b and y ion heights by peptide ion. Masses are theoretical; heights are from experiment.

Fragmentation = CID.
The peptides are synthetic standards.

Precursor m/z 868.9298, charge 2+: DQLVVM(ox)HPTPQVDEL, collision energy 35
803.383 10000 b14++
1037.508 8901 b9+
700.351 8701 y6+
1281.614 4600 y11+
681.348 3701 b12++
1361.688 2600 b12+
357.177 2400 b3+
456.245 2000 b4+
738.861 2000 b13++
1262.620 1899 b11+
1182.546 1801 y10+
1035.510 1600 y9+
702.349 1500 b6+
747.387 1500 y13++
1380.683 1500 y12+
839.408 1400 b7+
631.814 1300 b11++
811.416 1000 y14++
555.314 700 b5+
898.452 700 y8+
1476.715 700 b13+
376.171 600 y3+
475.240 500 y4+
641.311 300 y11++
690.845 300 y12++
1493.767 300 y13+
244.093 200 b2+
603.298 200 y5+
801.399 200 y7+
936.461 200 b8+

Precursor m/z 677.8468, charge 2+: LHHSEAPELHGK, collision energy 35
552.775 10000 y10++
1104.543 8472 y10+
251.150 4695 b2+
967.484 4490 y9+
751.410 1938 y7+
388.209 1837 b3+
621.305 1632 y11++
604.284 1531 b5+
454.277 1327 y4+
880.452 1327 y8+
901.416 1021 b8+
576.283 919 b10++
604.794 919 b11++
1151.559 816 b10+
1014.500 714 b9+
341.193 612 y3+
475.241 510 b4+
583.320 204 y5+
204.134 102 y2+
1208.581 102 b11+

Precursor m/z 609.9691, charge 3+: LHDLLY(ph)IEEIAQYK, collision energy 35
592.345 10000 b5+
509.272 9302 y4+
660.318 8398 b10++
539.254 6499 b8++
751.398 5801 y6+
835.375 5698 b6+
759.866 5498 b12++
695.836 5000 b11++
841.397 4500 b13++
622.356 4399 y5+
438.235 4299 y3+
497.266 3201 y8++
948.459 2900 b7+
880.441 2500 y7+
310.176 2400 y2+
1206.544 2200 b9+
474.733 2100 b7++
618.781 1600 y9++
603.776 1500 b9++
418.191 1300 b6++
731.865 1200 y11++
1077.502 1200 b8+
440.724 900 y7++
376.203 700 y6++
479.261 600 b4+
993.525 600 y8+
183.592 500 b3++
675.323 500 y10++
789.379 500 y12++
366.177 400 b3+
311.682 300 y5++
251.150 200 b2+
240.134 100 b4++
255.140 100 y4++

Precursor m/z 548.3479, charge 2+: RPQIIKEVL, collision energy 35
482.801 10000 b8++
608.388 5498 b5+
433.266 3301 b7++
736.483 3301 b6+
865.525 2000 b7+
495.304 1300 b4+
470.297 1000 y8++
231.170 700 y2+
254.161 600 b2+
488.308 600 y4+
368.745 400 b6++
382.220 300 b3+
964.594 300 b8+
360.213 200 y3+
601.392 200 y5+
939.587 100 y8+

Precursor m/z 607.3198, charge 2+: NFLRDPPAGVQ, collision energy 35
534.285 10000 b10++
1067.563 9785 b10+
646.331 6704 b5+
568.309 6597 y6+
839.437 3191 y8+
952.521 3086 y9+
531.304 2874 b4+
683.336 2874 y7+
911.473 2766 b8+
476.764 1489 y9++
968.495 1489 b9+
484.751 1383 b9++
550.298 1383 y10++
743.383 1170 b6+
375.203 1064 b3+
471.256 1064 y5+
840.436 1064 b7+
262.119 851 b2+
303.166 638 y3+
246.145 319 y2+
374.203 213 y4+
456.240 213 b8++
420.222 106 y8++

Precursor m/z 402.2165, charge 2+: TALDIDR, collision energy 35
631.341 10000 y5+
173.092 3701 b2+
518.257 3000 y4+
286.176 1100 b3+
316.174 1000 y5++
175.119 300 y1+
290.146 300 y2+
702.378 300 y6+
514.287 200 b5+

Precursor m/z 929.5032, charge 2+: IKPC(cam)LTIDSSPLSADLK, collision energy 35
808.914 10000 y15++
1032.521 1899 y10+
917.494 1400 y9+
1616.820 1400 y15+
1246.652 1200 y12+
743.430 1100 y7+
799.908 1100 b15++
1145.605 800 y11+
1359.737 700 y13+
830.462 600 y8+
1598.809 600 b15+
872.961 500 y16++
941.512 500 b8+
826.486 400 b7+
533.293 300 y5+
713.401 300 b6+
856.450 300 b16++
1115.577 300 b10+
375.224 200 y3+
446.261 200 y4+
1028.544 200 b9+
1325.713 200 b12+
499.270 100 b4+
680.372 100 y13++
742.395 100 b14++
1483.782 100 b14+

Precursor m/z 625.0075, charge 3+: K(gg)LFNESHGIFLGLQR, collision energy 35
759.397 10000 y13++
733.436 7300 y6+
473.283 5801 y4+
570.793 5298 b9++
700.870 3899 b11++
903.541 3701 y8+
685.862 3301 y12++
514.251 3201 b8++
586.367 3101 y5+
564.320 2900 y10++
356.229 2000 b2+
644.328 2000 b10++
485.741 1899 b7++
746.383 1801 b5+
503.298 1700 b3+
520.804 1700 y9++
815.939 1600 y14++
846.520 1400 y7+
729.380 1000 b12++
785.922 1000 b13++
416.262 800 y3+
617.341 700 b4+
833.415 700 b6+
849.952 400 b14++
303.178 300 y2+
628.841 300 y11++
1140.580 300 b9+
293.687 200 y5++
367.221 200 y6++
417.211 200 b6++
970.474 200 b7+
373.695 100 b5++
1027.496 100 b8+
1040.600 100 y9+

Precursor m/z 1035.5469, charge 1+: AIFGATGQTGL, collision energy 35
847.431 10000 b9+
851.426 9600 y9+
746.383 7202 b8+
904.452 3000 b10+
561.303 2900 b6+
576.299 2900 y6+
704.357 2900 y8+
618.325 1400 b7+
460.255 900 b5+
647.336 700 y7+
418.230 300 y4+
332.197 200 b3+
389.218 200 b4+
475.251 200 y5+
964.510 200 y10+

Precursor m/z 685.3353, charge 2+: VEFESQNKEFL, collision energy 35
619.788 10000 b10++
1091.500 5801 b9+
546.254 3000 b9++
279.170 2100 y2+
571.280 1400 y9++
865.441 1200 y7+
505.229 1000 b4+
650.351 1000 y5+
1141.552 1000 y9+
962.458 700 b8+
1238.569 700 b10+
536.308 600 y4+
720.320 600 b6+
229.118 500 b2+
376.187 400 b3+
834.363 400 b7+
994.484 400 y8+
408.213 200 y3+
481.733 200 b8++
592.261 200 b5+
635.801 200 y10++
778.409 200 y6+

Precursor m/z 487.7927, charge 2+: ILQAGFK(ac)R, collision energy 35
748.410 10000 y6+
374.709 8999 y6++
620.352 8799 y5+
549.314 8301 y4+
355.234 5098 b3+
426.271 4099 b4+
227.175 3601 b2+
431.251 1600 y7++
345.224 1300 y2+
175.119 700 y1+
800.466 700 b7+
630.361 500 b6+
492.293 400 y3+
861.494 400 y7+
275.161 200 y4++